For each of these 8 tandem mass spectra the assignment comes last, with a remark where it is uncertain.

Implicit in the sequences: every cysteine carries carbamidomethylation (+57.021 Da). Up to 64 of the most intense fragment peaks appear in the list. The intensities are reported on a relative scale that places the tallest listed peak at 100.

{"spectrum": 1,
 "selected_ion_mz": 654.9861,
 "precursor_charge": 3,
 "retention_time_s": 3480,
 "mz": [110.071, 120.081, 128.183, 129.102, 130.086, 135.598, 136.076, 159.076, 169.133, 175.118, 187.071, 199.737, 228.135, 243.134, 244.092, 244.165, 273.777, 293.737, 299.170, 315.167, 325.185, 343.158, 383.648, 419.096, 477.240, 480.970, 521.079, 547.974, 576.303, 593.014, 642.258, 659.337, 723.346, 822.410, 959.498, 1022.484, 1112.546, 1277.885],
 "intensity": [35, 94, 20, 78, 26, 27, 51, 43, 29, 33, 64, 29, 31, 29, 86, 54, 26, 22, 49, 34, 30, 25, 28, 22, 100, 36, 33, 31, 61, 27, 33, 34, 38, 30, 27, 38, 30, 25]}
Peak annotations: 175.118: y1 +R, 477.240: y5, 576.303: y6 +V, 723.346: y7 +M[Oxidation], 822.410: y8 +V, 1022.484: y10 +EA, 187.071: b2 +DA, 244.092: b3 +G, 343.158: b4 +V, 159.076: a2, 315.167: a4, 228.135: int. AGV, 299.170: int. AGVA
Best match: DAGVAADEVLEAVM[Oxidation]VGGSTR
P(correct): 0.90
Molecular formula: C80H135N23O32S | Theoretical neutral mass: 1961.9364 Da

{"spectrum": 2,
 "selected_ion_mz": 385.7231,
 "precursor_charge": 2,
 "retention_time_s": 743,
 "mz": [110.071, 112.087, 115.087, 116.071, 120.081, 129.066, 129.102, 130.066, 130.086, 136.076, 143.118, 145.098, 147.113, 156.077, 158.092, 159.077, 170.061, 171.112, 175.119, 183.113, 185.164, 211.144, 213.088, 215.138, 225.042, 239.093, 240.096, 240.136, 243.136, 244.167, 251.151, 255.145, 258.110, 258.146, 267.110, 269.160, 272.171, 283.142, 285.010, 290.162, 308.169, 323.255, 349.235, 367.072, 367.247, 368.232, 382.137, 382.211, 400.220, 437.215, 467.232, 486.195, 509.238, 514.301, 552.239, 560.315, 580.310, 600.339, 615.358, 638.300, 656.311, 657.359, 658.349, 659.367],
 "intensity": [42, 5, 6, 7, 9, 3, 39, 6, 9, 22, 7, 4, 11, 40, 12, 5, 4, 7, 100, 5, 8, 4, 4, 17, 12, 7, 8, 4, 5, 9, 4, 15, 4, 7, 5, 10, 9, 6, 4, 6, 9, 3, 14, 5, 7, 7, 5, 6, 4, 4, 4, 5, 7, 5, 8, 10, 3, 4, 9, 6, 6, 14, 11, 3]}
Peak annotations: -
Best match: unknown

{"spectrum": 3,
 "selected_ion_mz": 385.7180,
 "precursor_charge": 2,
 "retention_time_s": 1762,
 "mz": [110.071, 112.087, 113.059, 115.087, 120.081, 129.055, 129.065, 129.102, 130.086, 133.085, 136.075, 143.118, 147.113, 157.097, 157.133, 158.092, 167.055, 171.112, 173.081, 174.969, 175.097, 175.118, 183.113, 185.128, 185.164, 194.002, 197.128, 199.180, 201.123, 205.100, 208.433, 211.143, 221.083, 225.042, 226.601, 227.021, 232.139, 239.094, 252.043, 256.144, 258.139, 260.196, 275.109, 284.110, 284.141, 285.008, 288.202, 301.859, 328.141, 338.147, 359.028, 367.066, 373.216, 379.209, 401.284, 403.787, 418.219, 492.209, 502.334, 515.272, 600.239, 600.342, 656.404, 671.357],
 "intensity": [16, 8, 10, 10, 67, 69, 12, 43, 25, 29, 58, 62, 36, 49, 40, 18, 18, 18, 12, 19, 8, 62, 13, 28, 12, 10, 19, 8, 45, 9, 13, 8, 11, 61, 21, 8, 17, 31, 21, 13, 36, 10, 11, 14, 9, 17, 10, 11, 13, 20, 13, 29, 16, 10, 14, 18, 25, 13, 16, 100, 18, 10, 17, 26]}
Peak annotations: 175.118: y1 +R, 232.139: y2 +G, 418.219: y3 +W, 515.272: y4 +P, 258.139: y4^2, 671.357: y6 +GV, 157.097: b2 +VG, 158.092: y1-17, 129.102: a2, 112.087: imm R-17
Best match: VGVPWGR
P(correct): 0.95
Molecular formula: C36H55N11O8 | Theoretical neutral mass: 769.4235 Da

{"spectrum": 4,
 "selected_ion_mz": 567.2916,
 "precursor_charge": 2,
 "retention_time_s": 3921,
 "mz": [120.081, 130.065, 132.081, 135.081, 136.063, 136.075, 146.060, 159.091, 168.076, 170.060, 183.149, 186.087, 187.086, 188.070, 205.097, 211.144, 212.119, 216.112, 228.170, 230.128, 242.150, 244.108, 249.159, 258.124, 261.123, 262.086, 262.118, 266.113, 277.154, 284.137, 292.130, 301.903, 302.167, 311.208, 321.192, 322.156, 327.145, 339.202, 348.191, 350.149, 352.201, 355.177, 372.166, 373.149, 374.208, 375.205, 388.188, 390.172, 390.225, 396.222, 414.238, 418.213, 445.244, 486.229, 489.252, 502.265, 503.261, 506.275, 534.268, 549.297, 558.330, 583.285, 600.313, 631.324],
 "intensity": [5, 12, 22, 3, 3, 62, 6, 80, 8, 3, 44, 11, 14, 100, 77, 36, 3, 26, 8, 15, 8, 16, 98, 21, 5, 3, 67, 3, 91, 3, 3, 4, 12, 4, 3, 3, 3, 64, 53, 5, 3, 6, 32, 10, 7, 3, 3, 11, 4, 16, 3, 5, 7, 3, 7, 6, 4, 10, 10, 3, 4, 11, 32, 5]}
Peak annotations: -
Best match: no confident match

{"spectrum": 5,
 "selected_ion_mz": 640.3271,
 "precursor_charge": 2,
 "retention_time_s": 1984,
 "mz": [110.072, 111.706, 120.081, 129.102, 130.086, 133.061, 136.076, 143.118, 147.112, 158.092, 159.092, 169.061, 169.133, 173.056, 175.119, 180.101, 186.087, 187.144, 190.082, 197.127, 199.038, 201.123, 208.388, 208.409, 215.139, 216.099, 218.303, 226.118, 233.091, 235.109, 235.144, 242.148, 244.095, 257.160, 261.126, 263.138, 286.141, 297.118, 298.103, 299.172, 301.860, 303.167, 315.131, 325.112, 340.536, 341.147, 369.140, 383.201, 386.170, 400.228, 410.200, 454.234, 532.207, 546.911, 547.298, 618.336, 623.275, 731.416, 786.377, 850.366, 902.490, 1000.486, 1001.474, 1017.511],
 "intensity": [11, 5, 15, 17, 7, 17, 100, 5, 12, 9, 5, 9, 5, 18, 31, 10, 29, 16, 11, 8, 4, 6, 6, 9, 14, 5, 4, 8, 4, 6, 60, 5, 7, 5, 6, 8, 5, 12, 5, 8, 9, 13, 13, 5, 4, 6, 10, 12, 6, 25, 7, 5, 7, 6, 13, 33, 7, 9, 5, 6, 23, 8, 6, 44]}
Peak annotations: 175.119: y1 +R, 400.228: y3 +PQ, 547.298: y4 +F, 618.336: y5 +A, 731.416: y6 +I, 902.490: y8 +GN, 1017.511: y9 +D, 263.138: b2 +YV, 158.092: y1-17, 383.201: y3-17, 1000.486: y9-17, 532.207: b5-17, 235.144: a2, 173.056: int. DG, 226.118: int. PQ, 299.172: int. NIA, 120.081: imm F, 136.076: imm Y
Best match: YVDGNIAFPQR
P(correct): 0.98
Molecular formula: C58H86N16O17 | Theoretical neutral mass: 1278.6357 Da

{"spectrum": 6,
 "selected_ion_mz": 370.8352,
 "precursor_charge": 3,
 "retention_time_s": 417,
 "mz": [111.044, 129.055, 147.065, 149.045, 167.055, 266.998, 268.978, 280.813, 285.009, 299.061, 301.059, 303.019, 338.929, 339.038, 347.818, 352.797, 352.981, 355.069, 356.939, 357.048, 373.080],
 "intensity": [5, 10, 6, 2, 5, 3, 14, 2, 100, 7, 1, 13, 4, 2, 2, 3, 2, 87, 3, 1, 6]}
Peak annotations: -
Best match: unassigned

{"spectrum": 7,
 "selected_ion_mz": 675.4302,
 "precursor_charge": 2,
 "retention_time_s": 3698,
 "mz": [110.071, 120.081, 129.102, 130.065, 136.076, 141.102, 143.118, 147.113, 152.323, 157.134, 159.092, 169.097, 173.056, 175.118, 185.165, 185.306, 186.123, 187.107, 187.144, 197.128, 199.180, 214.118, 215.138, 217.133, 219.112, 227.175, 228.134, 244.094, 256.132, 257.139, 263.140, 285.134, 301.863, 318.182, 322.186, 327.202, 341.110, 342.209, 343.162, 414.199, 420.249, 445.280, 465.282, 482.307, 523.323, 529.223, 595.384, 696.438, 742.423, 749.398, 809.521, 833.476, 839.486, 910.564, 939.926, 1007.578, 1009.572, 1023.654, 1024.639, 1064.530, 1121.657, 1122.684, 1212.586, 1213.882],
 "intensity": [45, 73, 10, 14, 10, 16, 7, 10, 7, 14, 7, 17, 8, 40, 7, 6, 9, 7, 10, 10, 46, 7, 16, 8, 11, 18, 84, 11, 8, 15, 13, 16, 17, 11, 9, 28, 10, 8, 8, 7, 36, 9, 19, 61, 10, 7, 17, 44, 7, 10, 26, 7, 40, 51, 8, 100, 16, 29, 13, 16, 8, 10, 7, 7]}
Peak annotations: 175.118: y1 +R, 482.307: y4 +PPL, 696.438: y6 +TI, 809.521: y7 +I, 910.564: y8 +T, 1023.654: y9 +L, 228.134: b2 +LN, 327.202: b3 +V, 465.282: y4-17, 523.323: b5-18
Best match: LNVLTITIPPLR
P(correct): 0.99
Molecular formula: C63H112N16O16 | Theoretical neutral mass: 1348.8442 Da

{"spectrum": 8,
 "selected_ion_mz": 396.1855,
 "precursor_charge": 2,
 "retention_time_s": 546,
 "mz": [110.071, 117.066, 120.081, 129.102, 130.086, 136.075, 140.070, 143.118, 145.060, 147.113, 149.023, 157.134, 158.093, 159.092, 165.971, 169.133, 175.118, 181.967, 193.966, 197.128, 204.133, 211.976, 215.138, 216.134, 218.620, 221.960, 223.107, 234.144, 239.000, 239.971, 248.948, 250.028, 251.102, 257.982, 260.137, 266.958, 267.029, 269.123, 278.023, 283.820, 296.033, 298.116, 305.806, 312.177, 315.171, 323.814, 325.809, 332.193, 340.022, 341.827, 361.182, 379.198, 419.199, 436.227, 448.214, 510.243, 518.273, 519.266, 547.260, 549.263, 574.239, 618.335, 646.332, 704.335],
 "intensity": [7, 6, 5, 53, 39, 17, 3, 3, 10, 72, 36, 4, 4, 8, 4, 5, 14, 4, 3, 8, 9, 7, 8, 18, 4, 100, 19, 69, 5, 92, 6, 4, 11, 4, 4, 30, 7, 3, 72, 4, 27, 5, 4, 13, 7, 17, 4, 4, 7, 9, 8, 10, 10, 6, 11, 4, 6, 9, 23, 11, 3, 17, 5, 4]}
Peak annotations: 147.113: y1 +K, 204.133: y2 +G, 332.193: y3 +Q, 518.273: y4 +W, 704.335: y6 +GE, 145.060: b2 +SG, 129.102: y1-18, 130.086: y1-17, 117.066: a2, 159.092: imm W
Best match: SGEWQGK
P(correct): 0.90
Molecular formula: C34H50N10O12 | Theoretical neutral mass: 790.3610 Da

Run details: Digested with trypsin. Fragmentation: HCD; instrument: Q Exactive.